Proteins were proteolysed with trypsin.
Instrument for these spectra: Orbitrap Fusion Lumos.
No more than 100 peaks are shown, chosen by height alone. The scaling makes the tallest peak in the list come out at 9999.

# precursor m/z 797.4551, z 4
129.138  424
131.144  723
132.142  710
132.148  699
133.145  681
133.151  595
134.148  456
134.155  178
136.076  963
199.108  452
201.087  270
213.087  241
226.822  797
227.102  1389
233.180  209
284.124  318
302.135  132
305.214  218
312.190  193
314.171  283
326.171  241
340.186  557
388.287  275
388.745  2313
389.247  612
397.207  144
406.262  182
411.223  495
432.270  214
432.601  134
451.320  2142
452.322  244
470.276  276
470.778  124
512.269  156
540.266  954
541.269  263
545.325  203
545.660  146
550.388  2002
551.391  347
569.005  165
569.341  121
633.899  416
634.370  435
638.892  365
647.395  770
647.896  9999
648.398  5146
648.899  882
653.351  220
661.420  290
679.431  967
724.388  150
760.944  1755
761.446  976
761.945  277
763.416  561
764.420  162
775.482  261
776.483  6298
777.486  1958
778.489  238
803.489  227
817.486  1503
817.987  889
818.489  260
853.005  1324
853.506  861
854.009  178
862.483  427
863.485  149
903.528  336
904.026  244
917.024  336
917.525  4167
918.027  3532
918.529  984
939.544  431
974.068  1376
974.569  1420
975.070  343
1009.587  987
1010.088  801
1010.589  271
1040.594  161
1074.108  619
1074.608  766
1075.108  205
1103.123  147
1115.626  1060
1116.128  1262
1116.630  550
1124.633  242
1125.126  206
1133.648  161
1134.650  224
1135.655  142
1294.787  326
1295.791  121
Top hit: (tmtpro)-TLDEVK(tmtpro)PEIAELAETYPEVK(tmtpro)
Reliability: 0.99
Other contenders: none found
Error: +0.6 ppm
Peak labels: 129.14 tag reporter, 131.14 tag reporter, 132.14 tag reporter, 132.15 tag reporter, 133.15 tag reporter, 133.15 tag reporter, 134.15 tag reporter, 134.16 tag reporter, 136.08 immonium Y, 199.11 int. PE-CO, 201.09 int. AE, 227.10 int. PE, 284.12 int. AET-H2O, 302.14 int. AET, 305.21 cleaved tag, 314.17 int. EIA, 326.17 int. PEV, 340.19 int. PEI, 388.75 y4++, 389.25 y4++ M+1, 406.26 b1, 411.22 int. PEIA, 451.32 y1, 452.32 y1 M+1, 470.28 y5++, 470.78 y5++ M+1, 540.27 int. PEIAE, 541.27 int. PEIAE M+1, 550.39 y2, 551.39 y2 M+1, 634.37 b3, 638.89 b6-H2O++, 647.90 b6++, 648.40 b6++ M+1, 648.90 b6++ M+2, 653.35 int. PEIAEL, 661.42 y3-H2O, 679.43 y3, 760.94 b8++, 761.45 b8++ M+1, 761.95 b8++ M+2, 763.42 b4, 764.42 b4 M+1, 776.48 y4, 777.49 y4 M+1, 778.49 y4 M+2, 817.49 b9++, 817.99 b9++ M+1, 818.49 b9++ M+2, 853.01 b10++, 853.51 b10++ M+1, 854.01 b10++ M+2, 862.48 b5, 863.49 b5 M+1, 917.53 b11++, 918.03 b11++ M+1, 918.53 b11++ M+2, 939.54 y5, 974.07 b12++, 974.57 b12++ M+1, 975.07 b12++ M+2, 1009.59 b13++, 1010.09 b13++ M+1, 1010.59 b13++ M+2, 1040.59 y6, 1074.11 b14++, 1074.61 b14++ M+1, 1075.11 b14++ M+2, 1115.63 b15-H2O++, 1116.13 b15-H2O++ M+1, 1116.63 b15-H2O++ M+2, 1124.63 b15++, 1125.13 b15++ M+1, 1294.79 b6, 1295.79 b6 M+1